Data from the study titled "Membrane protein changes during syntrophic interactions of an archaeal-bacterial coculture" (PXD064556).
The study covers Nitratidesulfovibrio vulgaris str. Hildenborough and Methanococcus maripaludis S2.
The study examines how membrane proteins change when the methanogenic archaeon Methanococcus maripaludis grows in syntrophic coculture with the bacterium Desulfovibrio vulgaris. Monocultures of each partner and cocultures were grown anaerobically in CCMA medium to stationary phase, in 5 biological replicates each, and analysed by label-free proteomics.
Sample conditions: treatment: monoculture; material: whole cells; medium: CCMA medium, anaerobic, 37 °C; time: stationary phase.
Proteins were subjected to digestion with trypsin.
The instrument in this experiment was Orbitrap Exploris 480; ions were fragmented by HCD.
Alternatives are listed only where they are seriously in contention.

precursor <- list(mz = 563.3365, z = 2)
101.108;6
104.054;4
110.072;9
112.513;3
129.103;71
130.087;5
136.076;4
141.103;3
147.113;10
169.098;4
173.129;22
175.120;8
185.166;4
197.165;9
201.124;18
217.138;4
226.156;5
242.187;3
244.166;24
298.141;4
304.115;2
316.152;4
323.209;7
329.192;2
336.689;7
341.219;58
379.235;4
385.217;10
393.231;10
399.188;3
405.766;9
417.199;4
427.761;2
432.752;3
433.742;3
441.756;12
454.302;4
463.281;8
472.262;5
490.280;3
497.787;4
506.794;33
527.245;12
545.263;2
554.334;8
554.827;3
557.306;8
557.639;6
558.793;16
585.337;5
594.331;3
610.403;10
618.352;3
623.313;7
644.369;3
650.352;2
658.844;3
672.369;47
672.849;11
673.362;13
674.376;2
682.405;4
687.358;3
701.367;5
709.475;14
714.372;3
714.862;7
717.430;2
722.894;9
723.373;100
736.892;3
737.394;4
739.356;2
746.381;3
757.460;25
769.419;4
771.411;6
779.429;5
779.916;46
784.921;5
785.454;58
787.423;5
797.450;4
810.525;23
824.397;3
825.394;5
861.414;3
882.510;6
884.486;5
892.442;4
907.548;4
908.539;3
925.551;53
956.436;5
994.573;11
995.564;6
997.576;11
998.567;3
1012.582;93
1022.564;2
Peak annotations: 147.113 -> y1, 244.166 -> y2, 341.219 -> y3, 454.302 -> y4, 610.403 -> y5, 709.475 -> y6, 810.525 -> y7, 405.766 -> y7²⁺, 925.551 -> y8, 463.281 -> y8²⁺, 1012.582 -> y9, 506.794 -> y9²⁺, 201.124 -> b2, 316.152 -> b3, 417.199 -> b4, 672.369 -> b6, 336.689 -> b6²⁺, 785.454 -> b7, 393.231 -> b7²⁺, 882.510 -> b8, 441.756 -> b8²⁺, 490.280 -> b9²⁺, 129.103 -> y1-H2O, 130.087 -> y1-NH3, 226.156 -> y2-H2O, 323.209 -> y3-H2O, 907.548 -> y8-H2O, 994.573 -> y9-H2O, 995.564 -> y9-NH3, 497.787 -> y9-H2O²⁺, 298.141 -> b3-H2O, 399.188 -> b4-H2O, 432.752 -> b8-H2O²⁺, 173.129 -> a2, 757.460 -> a7, 554.334 -> precursor-H2O²⁺, 554.827 -> precursor-NH3²⁺, 304.115 -> internal-SDT, 101.108 -> imm K
Call: ISDTVRIPPK (near certain, 99%)
PTMs: none | Protein's organism: Methanococcus maripaludis | Observed mass: 1124.658 Da